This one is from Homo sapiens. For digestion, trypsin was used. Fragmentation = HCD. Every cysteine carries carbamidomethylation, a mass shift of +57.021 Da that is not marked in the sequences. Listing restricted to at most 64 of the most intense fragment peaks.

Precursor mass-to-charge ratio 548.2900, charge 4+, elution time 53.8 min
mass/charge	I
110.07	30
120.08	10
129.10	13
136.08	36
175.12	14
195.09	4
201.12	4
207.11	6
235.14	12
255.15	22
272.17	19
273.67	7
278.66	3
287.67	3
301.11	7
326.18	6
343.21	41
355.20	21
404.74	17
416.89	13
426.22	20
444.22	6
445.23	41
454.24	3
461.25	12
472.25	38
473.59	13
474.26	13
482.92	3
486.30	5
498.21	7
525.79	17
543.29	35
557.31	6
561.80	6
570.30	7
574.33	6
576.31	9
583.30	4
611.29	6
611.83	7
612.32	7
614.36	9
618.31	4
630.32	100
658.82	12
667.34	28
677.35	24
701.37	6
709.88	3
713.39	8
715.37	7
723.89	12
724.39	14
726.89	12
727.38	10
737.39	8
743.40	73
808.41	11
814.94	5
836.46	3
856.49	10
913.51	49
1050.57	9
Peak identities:
* 175.12 = y1 +R
* 272.17 = y2 +P
* 343.21 = y3 +A
* 472.25 = y4 +E
* 543.29 = y5 +A
* 630.32 = y6 +S
* 743.40 = y7 +L
* 856.49 = y8 +I
* 913.51 = y9 +G
* 1050.57 = y10 +H
* 525.79 = y10^2
* 576.31 = y11^2 +T
* 611.83 = y12^2 +A
* 677.35 = y13^2 +M
* 726.89 = y14^2 +V
* 808.41 = y15^2 +Y
* 255.15 = y2-NH3
* 326.18 = y3-NH3
* 454.24 = y4-H2O
* 444.22 = b4-H2O
* 557.31 = b5-H2O
* 658.82 = b12-H2O^2
* 715.37 = b13-H2O^2
* 195.09 = HG internal
* 201.12 = LS internal
* 110.07 = imm H
* 136.08 = imm Y
Ranked matches:
1. [Acetyl]-GAYKIYVMATHGILSAEAPR: very strong
Chemical formula: C99H156N26O28S; Monoisotopic mass: 2189.1303 Da; Intensity explained: 62%; Source protein: Phosphoribosyl pyrophosphate synthase-associated protein 1 (PRPSAP1, Q14558); Location: 276-295; Observed mass: 2189.131 Da; Order taken from the database: G1-I5